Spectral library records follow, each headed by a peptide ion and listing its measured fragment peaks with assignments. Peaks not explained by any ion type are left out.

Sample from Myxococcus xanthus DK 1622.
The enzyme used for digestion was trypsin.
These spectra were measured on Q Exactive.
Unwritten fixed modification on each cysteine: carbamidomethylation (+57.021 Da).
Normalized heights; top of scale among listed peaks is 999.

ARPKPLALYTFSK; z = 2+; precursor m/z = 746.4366
[
120.08  790 = imm F;
129.10  721 = y1-H2O;
130.09  363 = y1-NH3;
136.08  478 = imm Y;
147.11  632 = y1;
211.12  916 = b2-NH3;
216.13  287 = y2-H2O;
228.15  673 = b2;
234.14  999 = y2;
381.21  530 = y3;
453.29  161 = b4;
482.26  391 = y4;
547.33  162 = b10-H2O(2+);
629.87  185 = b11(2+);
645.33  205 = y5;
847.57  272 = b8;
982.62  149 = a9;
1010.62  308 = b9;
1039.58  153 = y9;
1111.65  247 = b10;
1258.72  269 = b11;
1264.74  425 = y11;
1345.76  145 = b12
]
Reliability: almost certain

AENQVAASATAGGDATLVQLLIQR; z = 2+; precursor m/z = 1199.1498
[
171.11  51 = int. VA;
175.12  286 = y1;
201.09  132 = b2;
243.11  462 = int. NQ;
303.18  337 = y2;
315.13  121 = b3;
342.18  180 = int. NQV;
354.14  49 = int. ENQ-H2O;
372.15  58 = int. ENQ;
413.22  109 = int. NQVA;
416.26  262 = y3;
443.19  445 = b4;
514.26  136 = a5;
524.25  119 = b5-H2O;
525.23  215 = b5-NH3;
529.35  254 = y4;
542.26  359 = b5;
596.27  189 = b6-NH3;
613.30  219 = b6;
642.43  145 = y5;
667.30  147 = b7-NH3;
684.33  189 = b7;
753.35  66 = b8-H2O;
754.34  49 = b8-NH3;
770.49  332 = y6;
771.37  53 = b8;
824.39  62 = b9-H2O;
842.40  87 = b9;
869.55  217 = y7;
925.44  58 = b10-H2O;
943.44  56 = b10;
982.64  148 = y8;
996.49  50 = b11-H2O;
1083.69  159 = y9;
1154.73  362 = y10;
1269.75  109 = y11;
1326.78  233 = y12;
1383.80  999 = y13;
1454.83  639 = y14;
1555.88  796 = y15;
1626.92  510 = y16;
1713.95  796 = y17;
1784.98  454 = y18;
1856.02  692 = y19
]
Reliability: highly likely

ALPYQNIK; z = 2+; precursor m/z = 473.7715
[
70.07  901 = imm P;
84.05  143 = imm Q-NH3;
84.08  139 = imm K-NH3;
86.10  999 = imm L/I;
101.07  112 = imm Q;
129.10  217 = y1-H2O;
130.09  140 = y1-NH3;
136.08  137 = imm Y;
147.11  286 = y1;
157.13  857 = a2;
185.13  220 = b2;
233.13  212 = int. PY-CO;
243.11  36 = int. QN;
260.20  47 = y2;
261.12  64 = int. PY;
292.13  28 = int. YQ;
374.24  59 = y3;
381.71  995 = y6(2+);
389.18  76 = int. PYQ;
406.17  32 = int. YQN;
484.29  51 = y4-H2O;
485.27  81 = y4-NH3;
502.30  154 = y4;
503.23  162 = int. PYQN;
616.31  82 = int. PYQNI;
665.36  331 = y5;
762.42  340 = y6
]
Reliability: almost certain

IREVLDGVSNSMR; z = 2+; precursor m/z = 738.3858
[
158.09  73 = y1-NH3;
175.12  513 = y1;
253.17  283 = b2-NH3;
270.19  116 = b2;
272.12  60 = int. DGV;
382.21  145 = b3-NH3;
399.24  61 = b3;
594.27  76 = y5;
611.39  84 = b5;
726.41  913 = b6;
729.38  203 = parent-H2O(2+);
729.87  258 = parent-NH3(2+);
750.36  999 = y7;
865.38  154 = y8;
882.50  87 = b8;
978.47  128 = y9;
1077.53  90 = y10;
1083.58  66 = b10;
1206.57  218 = y11
]
Reliability: almost certain